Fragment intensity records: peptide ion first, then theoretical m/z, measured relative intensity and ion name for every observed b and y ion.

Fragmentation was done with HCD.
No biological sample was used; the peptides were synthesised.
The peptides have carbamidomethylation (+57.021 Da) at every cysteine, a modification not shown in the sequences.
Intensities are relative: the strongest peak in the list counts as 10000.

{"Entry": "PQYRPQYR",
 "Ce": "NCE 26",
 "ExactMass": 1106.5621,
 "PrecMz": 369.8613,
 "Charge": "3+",
 "peaks": [[175.12, 300, "y_1+"], [226.12, 500, "b_2+"], [273.15, 100, "b_4++"], [282.15, 200, "y_4++"], [338.18, 200, "y_2+"], [360.20, 200, "y_5++"], [441.73, 4800, "y_6++"], [505.76, 10000, "y_7++"], [545.28, 100, "b_4+"], [563.29, 900, "y_4+"]]}

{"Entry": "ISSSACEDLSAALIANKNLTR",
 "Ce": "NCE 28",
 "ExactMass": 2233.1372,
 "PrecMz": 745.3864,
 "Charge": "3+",
 "peaks": [[175.12, 700, "y_1+"], [201.12, 3601, "b_2+"], [276.17, 200, "y_2+"], [408.74, 400, "y_7++"], [446.22, 400, "b_5+"], [465.28, 600, "y_8++"], [503.29, 1000, "y_4+"], [521.82, 300, "y_9++"], [557.34, 400, "y_10++"], [592.86, 400, "y_11++"], [631.39, 600, "y_5+"], [636.38, 2000, "y_12++"], [692.92, 2200, "y_13++"], [750.43, 3401, "y_14++"], [814.95, 5298, "y_15++"], [816.47, 4099, "y_7+"], [850.32, 300, "b_8+"], [894.97, 10000, "y_16++"], [923.45, 1100, "b_18++"], [929.55, 2800, "y_8+"], [930.49, 5498, "y_17++"], [974.00, 3601, "y_18++"], [1017.52, 7798, "y_19++"], [1042.64, 2400, "y_9+"], [1061.03, 8398, "y_20++"], [1113.67, 2000, "y_10+"], [1184.71, 1300, "y_11+"], [1192.52, 300, "b_12+"], [1271.74, 1899, "y_12+"], [1384.83, 600, "y_13+"], [1499.85, 400, "y_14+"], [1628.90, 200, "y_15+"]]}

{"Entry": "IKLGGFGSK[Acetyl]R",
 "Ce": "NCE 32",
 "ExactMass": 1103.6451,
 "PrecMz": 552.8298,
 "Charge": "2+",
 "peaks": [[175.12, 300, "y_1+"], [242.19, 1899, "b_2+"], [355.27, 800, "b_3+"], [432.24, 200, "y_8++"], [489.28, 500, "y_4+"], [496.29, 4099, "y_9++"], [636.35, 400, "y_5+"], [693.37, 900, "y_6+"], [750.39, 5498, "y_7+"], [863.47, 10000, "y_8+"], [991.57, 300, "y_9+"]]}

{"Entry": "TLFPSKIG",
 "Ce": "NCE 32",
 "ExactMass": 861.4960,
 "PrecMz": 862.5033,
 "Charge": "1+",
 "peaks": [[215.14, 3701, "b_2+"], [317.22, 2300, "y_3+"], [362.21, 1300, "b_3+"], [404.25, 1000, "y_4+"], [459.26, 400, "b_4+"], [501.30, 10000, "y_5+"], [546.29, 200, "b_5+"], [648.37, 3000, "y_6+"], [674.39, 500, "b_6+"], [787.47, 2700, "b_7+"]]}

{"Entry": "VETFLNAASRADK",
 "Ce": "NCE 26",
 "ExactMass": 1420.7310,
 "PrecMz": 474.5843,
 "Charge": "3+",
 "peaks": [[147.11, 300, "y_1+"], [229.12, 2900, "b_2+"], [330.17, 300, "b_3+"], [359.70, 100, "y_7++"], [416.72, 700, "y_8++"], [473.26, 1801, "y_9++"], [546.79, 1700, "y_10++"], [576.31, 300, "y_5+"], [597.32, 10000, "y_11++"], [647.35, 600, "y_6+"], [661.84, 3201, "y_12++"], [718.38, 400, "y_7+"], [832.43, 700, "y_8+"], [945.51, 400, "y_9+"]]}

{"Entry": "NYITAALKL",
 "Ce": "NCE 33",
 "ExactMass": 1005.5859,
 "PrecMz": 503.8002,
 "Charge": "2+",
 "peaks": [[132.10, 2000, "y_1+"], [260.20, 7700, "y_2+"], [278.11, 7598, "b_2+"], [308.71, 200, "y_6++"], [373.28, 2000, "y_3+"], [391.20, 3000, "b_3+"], [444.32, 2000, "y_4+"], [492.25, 400, "b_4+"], [515.36, 3101, "y_5+"], [616.40, 10000, "y_6+"], [634.32, 300, "b_6+"], [729.49, 5601, "y_7+"], [892.55, 600, "y_8+"]]}

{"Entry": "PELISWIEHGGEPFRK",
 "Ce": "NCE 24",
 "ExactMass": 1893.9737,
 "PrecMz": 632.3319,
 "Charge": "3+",
 "peaks": [[147.11, 400, "y_1+"], [227.10, 5400, "b_2+"], [340.19, 3401, "b_3+"], [453.27, 1100, "b_4+"], [464.24, 1700, "y_8++"], [528.76, 600, "y_9++"], [540.30, 300, "b_5+"], [547.34, 1000, "y_4+"], [553.29, 800, "b_9++"], [581.80, 500, "b_10++"], [585.31, 700, "y_10++"], [674.83, 700, "b_12++"], [676.38, 200, "y_5+"], [678.35, 1600, "y_11++"], [721.86, 6001, "y_12++"], [726.38, 300, "b_6+"], [733.40, 500, "y_6+"], [778.40, 4900, "y_13++"], [790.42, 1200, "y_7+"], [834.95, 10000, "y_14++"], [839.47, 100, "b_7+"], [874.94, 100, "b_15++"], [899.47, 3301, "y_15++"], [927.48, 400, "y_8+"], [968.51, 300, "b_8+"], [1056.52, 400, "y_9+"], [1169.61, 100, "y_10+"]]}

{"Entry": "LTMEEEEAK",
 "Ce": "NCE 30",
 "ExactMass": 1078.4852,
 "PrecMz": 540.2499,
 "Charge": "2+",
 "peaks": [[147.11, 300, "y_1+"], [215.14, 2900, "b_2+"], [218.15, 900, "y_2+"], [347.19, 500, "y_3+"], [433.18, 1000, "y_7++"], [476.24, 800, "y_4+"], [483.71, 300, "y_8++"], [605.28, 2000, "y_5+"], [734.32, 3899, "y_6+"], [865.36, 10000, "y_7+"], [966.41, 4800, "y_8+"]]}

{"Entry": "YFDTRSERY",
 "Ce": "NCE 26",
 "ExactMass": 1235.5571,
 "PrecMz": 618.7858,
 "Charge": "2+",
 "peaks": [[182.08, 300, "y_1+"], [311.14, 300, "b_2+"], [338.18, 700, "y_2+"], [406.21, 9502, "y_6++"], [463.72, 700, "y_7++"], [528.25, 1300, "b_8++"], [537.25, 10000, "y_8++"], [554.26, 400, "y_4+"], [683.31, 200, "b_5+"], [899.39, 800, "b_7+"]]}

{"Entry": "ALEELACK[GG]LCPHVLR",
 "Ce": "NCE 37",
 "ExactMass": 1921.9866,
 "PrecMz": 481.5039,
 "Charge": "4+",
 "peaks": [[175.12, 1801, "y_1+"], [185.13, 2200, "b_2+"], [262.67, 1300, "y_4++"], [288.20, 1801, "y_2+"], [311.20, 1200, "y_5++"], [314.17, 400, "b_3+"], [387.27, 2100, "y_3+"], [391.21, 700, "y_6++"], [432.89, 200, "y_9+++"], [443.21, 300, "b_4+"], [447.75, 400, "y_7++"], [524.33, 1500, "y_4+"], [568.82, 800, "y_8++"], [621.38, 10000, "y_5+"], [627.33, 200, "b_6+"], [648.84, 1100, "y_9++"], [684.36, 1100, "y_10++"], [781.41, 6499, "y_6+"], [894.50, 5298, "y_7+"], [1136.64, 1100, "y_8+"], [1296.67, 300, "y_9+"]]}

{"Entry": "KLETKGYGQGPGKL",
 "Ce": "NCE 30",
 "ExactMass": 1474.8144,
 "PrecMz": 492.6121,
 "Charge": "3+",
 "peaks": [[132.10, 2713, "y_1+"], [207.64, 170, "y_4++"], [242.19, 1017, "b_2+"], [260.20, 1017, "y_2+"], [317.22, 509, "y_3+"], [371.23, 1187, "b_3+"], [410.73, 678, "b_7++"], [414.27, 1357, "y_4+"], [439.24, 339, "b_8++"], [471.29, 3390, "y_5+"], [502.78, 847, "y_10++"], [503.27, 847, "b_9++"], [531.78, 1017, "b_10++"], [553.30, 3053, "y_11++"], [580.31, 509, "b_11++"], [599.35, 339, "y_6+"], [608.82, 7628, "b_12++"], [617.82, 6440, "y_12++"], [656.37, 2374, "y_7+"], [672.87, 3560, "b_13++"], [674.37, 10000, "y_13++"], [819.44, 509, "y_8+"], [820.46, 339, "b_7+"], [876.46, 1526, "y_9+"], [877.48, 1017, "b_8+"], [1004.55, 339, "y_10+"], [1005.54, 339, "b_9+"], [1062.56, 339, "b_10+"], [1105.60, 339, "y_11+"]]}

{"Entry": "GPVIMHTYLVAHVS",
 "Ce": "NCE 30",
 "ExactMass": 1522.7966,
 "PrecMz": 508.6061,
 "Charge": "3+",
 "peaks": [[106.05, 2300, "y_1+"], [155.08, 10000, "b_2+"], [205.12, 1400, "y_2+"], [254.15, 3401, "b_3+"], [342.18, 2300, "y_3+"], [367.23, 700, "b_4+"], [413.21, 2100, "y_4+"], [512.28, 1801, "y_5+"], [513.77, 3501, "y_9++"], [579.29, 2700, "y_10++"], [625.37, 2000, "y_6+"], [635.33, 600, "b_6+"], [635.83, 3799, "y_11++"], [685.37, 5801, "y_12++"], [788.43, 1801, "y_7+"], [889.48, 2000, "y_8+"], [1012.53, 500, "b_9+"], [1026.54, 800, "y_9+"], [1182.63, 500, "b_11+"]]}

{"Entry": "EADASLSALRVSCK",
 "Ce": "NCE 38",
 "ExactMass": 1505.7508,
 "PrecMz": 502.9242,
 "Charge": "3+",
 "peaks": [[147.11, 2400, "y_1+"], [201.09, 600, "b_2+"], [307.14, 1600, "y_2+"], [316.11, 300, "b_3+"], [381.72, 400, "y_6++"], [394.18, 1100, "y_3+"], [417.24, 1000, "y_7++"], [460.75, 5898, "y_8++"], [493.24, 700, "y_4+"], [517.29, 3601, "y_9++"], [560.81, 3701, "y_10++"], [596.33, 1500, "y_11++"], [600.81, 100, "b_12++"], [649.35, 1200, "y_5+"], [653.84, 500, "y_12++"], [762.43, 1899, "y_6+"], [833.47, 3401, "y_7+"], [920.50, 10000, "y_8+"], [1033.58, 1000, "y_9+"], [1120.61, 600, "y_10+"]]}